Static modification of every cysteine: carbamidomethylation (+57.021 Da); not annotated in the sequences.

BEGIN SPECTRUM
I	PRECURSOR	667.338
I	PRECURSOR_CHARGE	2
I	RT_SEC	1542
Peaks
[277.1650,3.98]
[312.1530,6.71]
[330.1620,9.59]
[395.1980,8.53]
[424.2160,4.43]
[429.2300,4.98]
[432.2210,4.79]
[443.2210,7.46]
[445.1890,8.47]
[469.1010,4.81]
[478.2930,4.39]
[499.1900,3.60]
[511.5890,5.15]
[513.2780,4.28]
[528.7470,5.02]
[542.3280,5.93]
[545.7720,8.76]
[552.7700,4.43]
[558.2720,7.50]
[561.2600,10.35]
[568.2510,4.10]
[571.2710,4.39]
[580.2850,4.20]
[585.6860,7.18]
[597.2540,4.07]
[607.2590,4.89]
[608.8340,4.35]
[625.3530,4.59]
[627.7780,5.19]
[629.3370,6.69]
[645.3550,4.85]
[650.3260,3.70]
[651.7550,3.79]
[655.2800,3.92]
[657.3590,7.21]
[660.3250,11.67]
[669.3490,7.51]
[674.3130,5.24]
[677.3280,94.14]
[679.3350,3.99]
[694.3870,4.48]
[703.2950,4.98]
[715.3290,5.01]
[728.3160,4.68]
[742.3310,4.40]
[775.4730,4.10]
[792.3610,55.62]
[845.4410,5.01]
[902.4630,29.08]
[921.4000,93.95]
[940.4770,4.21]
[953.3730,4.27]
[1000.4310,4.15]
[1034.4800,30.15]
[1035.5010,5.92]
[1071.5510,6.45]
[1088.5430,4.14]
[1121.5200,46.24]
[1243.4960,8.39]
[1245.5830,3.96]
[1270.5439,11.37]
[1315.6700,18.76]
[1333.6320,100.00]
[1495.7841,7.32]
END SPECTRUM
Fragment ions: 395.1980 y3 +YGR; 580.2850 y5 +GQ; 677.3280 y6 +P; 792.3610 y7 +D; 921.4000 y8 +E; 1034.4800 y9 +L; 1121.5200 y10 +S; 561.2600 y10++; 542.3280 b5; 312.1530 int. SLE-H2O; 330.1620 int. SLE; 445.1890 int. SLED
Hits: {"VLSLEDPGQYGR": "99%"}
Modified residues: none
Molecular formula: C58H92N16O20
Monoisotopic mass: 1332.6674 Da
Matched intensity: 48%
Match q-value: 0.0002
Protein: Peptidase S9 prolyl oligopeptidase catalytic domain-containing protein (PDIGIT_LOCUS3999, A0A9W4XMY8)
Taxon: Periconia digitata
Stretches of unproven order: V1-L2, G8-Q9, Y10-R12

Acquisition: Sample species: Periconia digitata. Mycelium ground in liquid nitrogen, sequential Tris/NaCl/urea/guanidine extraction, reduction, alkylation, trypsin digestion, C18 cleanup; nanoUHPLC timsTOF Pro PASEF DDA, Aurora C18 column, 57 min gradient. Sample conditions: strain: Y3 (CNCM I-4278); material: mycelium. The digesting enzyme was trypsin. The spectra were recorded on timsTOF Pro.